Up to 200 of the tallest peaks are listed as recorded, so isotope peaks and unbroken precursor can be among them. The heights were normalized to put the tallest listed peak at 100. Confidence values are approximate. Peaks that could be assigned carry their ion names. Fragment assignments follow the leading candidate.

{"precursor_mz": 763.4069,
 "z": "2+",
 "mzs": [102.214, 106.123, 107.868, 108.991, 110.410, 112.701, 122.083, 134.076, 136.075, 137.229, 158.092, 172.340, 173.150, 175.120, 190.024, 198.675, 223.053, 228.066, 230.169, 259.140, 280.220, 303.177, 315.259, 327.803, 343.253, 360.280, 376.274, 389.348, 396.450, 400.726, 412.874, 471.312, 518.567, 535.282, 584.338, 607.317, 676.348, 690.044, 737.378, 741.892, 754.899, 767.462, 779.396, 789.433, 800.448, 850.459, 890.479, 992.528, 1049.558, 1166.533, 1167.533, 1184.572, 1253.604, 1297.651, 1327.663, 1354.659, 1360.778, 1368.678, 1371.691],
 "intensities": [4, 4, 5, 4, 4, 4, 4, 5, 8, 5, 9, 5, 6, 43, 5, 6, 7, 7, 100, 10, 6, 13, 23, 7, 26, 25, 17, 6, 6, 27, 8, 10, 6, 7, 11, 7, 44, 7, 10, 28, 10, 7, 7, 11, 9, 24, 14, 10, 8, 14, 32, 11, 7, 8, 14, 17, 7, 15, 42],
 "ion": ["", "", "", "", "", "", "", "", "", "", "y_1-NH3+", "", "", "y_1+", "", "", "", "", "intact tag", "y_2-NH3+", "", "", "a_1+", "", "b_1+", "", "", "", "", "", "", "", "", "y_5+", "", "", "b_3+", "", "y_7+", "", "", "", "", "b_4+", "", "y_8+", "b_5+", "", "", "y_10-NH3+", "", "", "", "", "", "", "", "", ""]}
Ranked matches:
1) (+229.16)-LW(+31.99)DLTTGTTTR	0.90
Modifications: a TMT 6/10/11-plex tag on the N-terminus and dioxidation on W2
Formula: C63[13C]4H109N16[15N]O23

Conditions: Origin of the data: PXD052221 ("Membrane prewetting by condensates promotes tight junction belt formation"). Material from Canis lupus familiaris was analysed. Sample conditions: strain: MDCK-II. Digested with trypsin. Spectrometer: Orbitrap Fusion Lumos.